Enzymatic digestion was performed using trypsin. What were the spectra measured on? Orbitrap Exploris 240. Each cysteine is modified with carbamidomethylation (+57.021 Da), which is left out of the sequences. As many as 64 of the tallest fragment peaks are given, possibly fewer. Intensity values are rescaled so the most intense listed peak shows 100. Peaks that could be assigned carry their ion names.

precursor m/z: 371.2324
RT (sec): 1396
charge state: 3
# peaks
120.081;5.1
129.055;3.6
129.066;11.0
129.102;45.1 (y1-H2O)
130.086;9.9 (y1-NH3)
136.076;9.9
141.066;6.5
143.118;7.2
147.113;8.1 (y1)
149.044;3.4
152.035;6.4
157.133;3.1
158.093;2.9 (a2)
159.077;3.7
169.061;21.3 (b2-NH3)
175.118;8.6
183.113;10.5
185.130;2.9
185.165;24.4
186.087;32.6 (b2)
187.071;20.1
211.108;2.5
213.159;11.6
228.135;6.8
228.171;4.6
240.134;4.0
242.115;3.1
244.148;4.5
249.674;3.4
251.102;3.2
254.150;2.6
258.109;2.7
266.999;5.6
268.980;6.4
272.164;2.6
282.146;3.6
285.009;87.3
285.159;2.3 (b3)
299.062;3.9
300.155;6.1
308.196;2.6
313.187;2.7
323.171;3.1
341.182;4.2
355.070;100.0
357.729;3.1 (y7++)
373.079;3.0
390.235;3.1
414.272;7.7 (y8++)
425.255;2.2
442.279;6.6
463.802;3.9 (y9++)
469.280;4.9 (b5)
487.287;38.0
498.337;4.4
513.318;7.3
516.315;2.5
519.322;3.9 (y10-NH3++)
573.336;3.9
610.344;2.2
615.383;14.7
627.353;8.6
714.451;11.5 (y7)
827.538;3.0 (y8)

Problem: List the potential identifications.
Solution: GQVLAKPGTIK [99%]

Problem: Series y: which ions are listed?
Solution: y1, y7, y8 and y9.

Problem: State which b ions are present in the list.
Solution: b2, b3 and b5.

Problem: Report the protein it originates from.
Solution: Elongation factor Tu (tuf1, Q5ZYP5, Legionella pneumophila), residues 292 to 302.